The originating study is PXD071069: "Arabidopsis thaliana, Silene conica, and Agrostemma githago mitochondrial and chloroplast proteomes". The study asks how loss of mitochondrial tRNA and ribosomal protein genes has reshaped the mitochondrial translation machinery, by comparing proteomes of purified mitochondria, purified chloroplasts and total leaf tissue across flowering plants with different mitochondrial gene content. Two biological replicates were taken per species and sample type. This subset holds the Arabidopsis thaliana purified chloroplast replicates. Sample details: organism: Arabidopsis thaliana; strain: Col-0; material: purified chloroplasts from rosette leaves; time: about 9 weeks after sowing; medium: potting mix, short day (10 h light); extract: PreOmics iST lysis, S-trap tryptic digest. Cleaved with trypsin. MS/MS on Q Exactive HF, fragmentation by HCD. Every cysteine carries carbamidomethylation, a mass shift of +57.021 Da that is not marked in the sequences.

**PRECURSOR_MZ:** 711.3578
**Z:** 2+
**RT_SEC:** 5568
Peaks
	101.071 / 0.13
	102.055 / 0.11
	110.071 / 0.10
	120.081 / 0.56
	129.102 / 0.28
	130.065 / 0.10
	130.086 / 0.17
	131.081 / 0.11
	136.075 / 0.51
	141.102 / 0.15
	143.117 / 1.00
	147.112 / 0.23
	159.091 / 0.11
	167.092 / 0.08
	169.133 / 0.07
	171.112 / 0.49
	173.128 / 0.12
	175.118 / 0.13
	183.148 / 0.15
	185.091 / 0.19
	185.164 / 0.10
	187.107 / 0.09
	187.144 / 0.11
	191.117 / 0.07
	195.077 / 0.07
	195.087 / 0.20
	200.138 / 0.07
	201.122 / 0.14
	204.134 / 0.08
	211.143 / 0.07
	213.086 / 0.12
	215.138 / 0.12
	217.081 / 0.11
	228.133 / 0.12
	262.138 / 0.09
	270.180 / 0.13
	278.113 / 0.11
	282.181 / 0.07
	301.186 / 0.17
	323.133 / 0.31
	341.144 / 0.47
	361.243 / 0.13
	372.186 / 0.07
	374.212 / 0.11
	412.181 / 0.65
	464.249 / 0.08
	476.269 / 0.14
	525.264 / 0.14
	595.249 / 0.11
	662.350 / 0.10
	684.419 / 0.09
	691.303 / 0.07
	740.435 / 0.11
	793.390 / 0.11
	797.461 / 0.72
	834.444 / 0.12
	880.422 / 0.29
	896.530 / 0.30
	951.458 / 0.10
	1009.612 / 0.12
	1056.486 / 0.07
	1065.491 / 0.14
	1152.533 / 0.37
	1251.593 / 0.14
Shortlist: {"AVVSNASMWDTLK": 0.99}
Formula: C62H100N16O20S | Calculated monoisotopic mass: 1420.7021 Da | Intensity explained: 35% | Bond coverage: 10 of 12 | Residues whose order the peaks leave open: A1-V2, T11-L12
Marked peaks: {"129.10": "y1-H2O", "130.09": "y1-NH3", "143.12": "a2", "147.11": "y1", "159.09": "Imm-W", "171.11": "b2", "270.18": "b3", "361.24": "y3", "372.19": "int VSNA", "476.27": "y4", "525.26": "b6-NH3", "662.35": "y5", "793.39": "y6", "880.42": "y7", "951.46": "y8", "1065.49": "y9", "1152.53": "y10", "1251.59": "y11"}